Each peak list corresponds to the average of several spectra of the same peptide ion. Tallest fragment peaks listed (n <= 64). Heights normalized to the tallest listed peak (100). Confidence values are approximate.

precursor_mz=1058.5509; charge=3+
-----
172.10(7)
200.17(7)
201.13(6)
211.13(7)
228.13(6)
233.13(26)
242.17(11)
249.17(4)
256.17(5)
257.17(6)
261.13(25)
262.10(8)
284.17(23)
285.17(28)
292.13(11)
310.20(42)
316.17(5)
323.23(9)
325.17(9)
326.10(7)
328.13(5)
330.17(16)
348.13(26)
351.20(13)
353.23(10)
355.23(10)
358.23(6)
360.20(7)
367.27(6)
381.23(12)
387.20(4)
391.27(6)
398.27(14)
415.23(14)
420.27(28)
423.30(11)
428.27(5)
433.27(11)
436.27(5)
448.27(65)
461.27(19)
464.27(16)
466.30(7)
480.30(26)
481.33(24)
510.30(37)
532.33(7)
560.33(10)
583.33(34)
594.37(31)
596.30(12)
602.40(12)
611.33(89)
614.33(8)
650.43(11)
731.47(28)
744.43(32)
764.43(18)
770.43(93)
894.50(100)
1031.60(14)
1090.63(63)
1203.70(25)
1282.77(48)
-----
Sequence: YPPGPVPWPVLGNLLQVDLSNM[Oxidation]PYSLYK
Certainty: probable
Modifications: oxidation on M22; Share of listed intensity explained: 51%; Backbone bonds with an ion: 13 of 27; Taxon: Rattus norvegicus; Residues the ladder does not order: Y1-P2, P5-V6, P7-W8, P9-V10, G12-L14, L15-S20, N21-M22, P23-Y24, Y27-K28
Marked peaks:
310.20: y2
423.30: y3
510.30: y4
770.43: y6
1031.60: y8
261.13: b2
358.23: b3
415.23: b4
611.33: b6
894.50: b8
1090.63: b10
1203.70: b11
602.40: b11^2
744.43: b14^2
292.13: y2-H2O
233.13: a2
330.17: a3
387.20: a4
583.33: a6

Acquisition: The analysed material came from Rattus norvegicus. These are CID spectra. The fragment scans are low resolution (about ±0.5 m/z).